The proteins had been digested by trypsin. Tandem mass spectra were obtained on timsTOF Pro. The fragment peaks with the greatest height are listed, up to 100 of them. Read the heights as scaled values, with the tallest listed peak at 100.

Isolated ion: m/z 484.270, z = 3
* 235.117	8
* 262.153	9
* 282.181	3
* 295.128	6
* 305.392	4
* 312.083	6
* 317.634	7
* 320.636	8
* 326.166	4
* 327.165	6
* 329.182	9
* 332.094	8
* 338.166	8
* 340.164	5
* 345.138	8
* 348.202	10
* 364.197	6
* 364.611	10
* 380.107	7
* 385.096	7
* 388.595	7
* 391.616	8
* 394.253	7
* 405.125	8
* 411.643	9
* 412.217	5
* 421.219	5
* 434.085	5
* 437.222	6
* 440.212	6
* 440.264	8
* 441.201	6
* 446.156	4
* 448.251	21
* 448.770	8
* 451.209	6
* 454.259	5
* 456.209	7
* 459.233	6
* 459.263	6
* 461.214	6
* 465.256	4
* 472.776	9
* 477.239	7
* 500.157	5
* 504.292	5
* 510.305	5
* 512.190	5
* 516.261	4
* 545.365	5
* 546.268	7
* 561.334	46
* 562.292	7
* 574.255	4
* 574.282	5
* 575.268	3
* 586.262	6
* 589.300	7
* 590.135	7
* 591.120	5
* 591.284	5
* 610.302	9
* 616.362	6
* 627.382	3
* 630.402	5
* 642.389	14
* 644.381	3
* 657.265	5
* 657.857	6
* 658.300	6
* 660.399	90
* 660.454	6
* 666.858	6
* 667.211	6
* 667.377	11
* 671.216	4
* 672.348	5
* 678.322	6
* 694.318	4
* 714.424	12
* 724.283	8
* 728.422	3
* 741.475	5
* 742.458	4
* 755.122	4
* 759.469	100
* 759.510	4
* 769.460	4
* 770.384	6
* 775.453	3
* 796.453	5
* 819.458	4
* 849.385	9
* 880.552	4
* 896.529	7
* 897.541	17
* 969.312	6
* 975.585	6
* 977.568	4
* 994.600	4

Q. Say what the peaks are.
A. PH internal at 235.12, y(2) at 262.15, b(3) at 345.14, LPH internal at 348.20, b(8)-NH3^2+ at 437.22, b(4)-H2O at 440.21, b(4)-NH3 at 441.20, y(4) at 448.25, y(8)^2+ at 448.77, y(5) at 561.33, y(6)-H2O at 642.39, y(6) at 660.40, y(12)-NH3^2+ at 666.86, y(7)-H2O at 741.48, y(7)-NH3 at 742.46, y(7) at 759.47, y(8) at 896.53, y(9)-H2O at 975.59

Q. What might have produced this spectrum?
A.
1) TQDLPHVVISVSR | secure

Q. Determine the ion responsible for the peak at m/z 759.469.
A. The annotation at m/z 759.469 is y(7), which stands for the last 7 residues (VVISVSR), charge 1+.